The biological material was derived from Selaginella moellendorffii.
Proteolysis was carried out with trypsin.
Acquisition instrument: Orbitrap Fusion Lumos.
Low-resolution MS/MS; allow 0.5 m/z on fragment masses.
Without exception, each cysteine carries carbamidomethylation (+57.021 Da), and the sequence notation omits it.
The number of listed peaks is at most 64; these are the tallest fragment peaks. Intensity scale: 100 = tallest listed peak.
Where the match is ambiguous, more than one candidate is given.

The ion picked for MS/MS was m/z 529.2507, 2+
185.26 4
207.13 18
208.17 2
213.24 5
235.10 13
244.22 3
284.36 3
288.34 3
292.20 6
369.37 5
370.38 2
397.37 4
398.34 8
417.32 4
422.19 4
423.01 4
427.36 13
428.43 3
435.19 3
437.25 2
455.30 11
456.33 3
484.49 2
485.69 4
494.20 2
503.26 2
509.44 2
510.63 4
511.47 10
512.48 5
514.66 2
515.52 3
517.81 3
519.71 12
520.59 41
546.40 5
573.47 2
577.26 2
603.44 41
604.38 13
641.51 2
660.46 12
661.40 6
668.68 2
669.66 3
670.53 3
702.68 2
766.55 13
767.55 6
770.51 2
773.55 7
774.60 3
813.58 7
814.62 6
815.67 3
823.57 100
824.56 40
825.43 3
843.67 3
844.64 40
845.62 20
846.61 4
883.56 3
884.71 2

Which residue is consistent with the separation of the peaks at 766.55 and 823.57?
The observed gap, 57.02, agrees with the residue mass of glycine (G), 57.02.

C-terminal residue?
Arginine, R.

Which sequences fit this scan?
  SFGYGEEIR: near certain, 99%

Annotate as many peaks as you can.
{"y2": 288.34, "y3": 417.32, "y4": 546.40, "y5": 603.44, "y6": 766.55, "y7": 823.57, "b2": 235.10, "b3": 292.20, "b4": 455.30, "b7": 770.51, "b8": 883.56, "b4-H2O": 437.25, "a2": 207.13, "a4": 427.36, "parent-H2O++": 520.59, "b4 13C": 456.33, "y5 13C": 604.38, "y6 13C": 767.55, "y7 13C": 824.56, "b8 13C": 884.71}

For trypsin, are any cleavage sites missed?
No site was missed.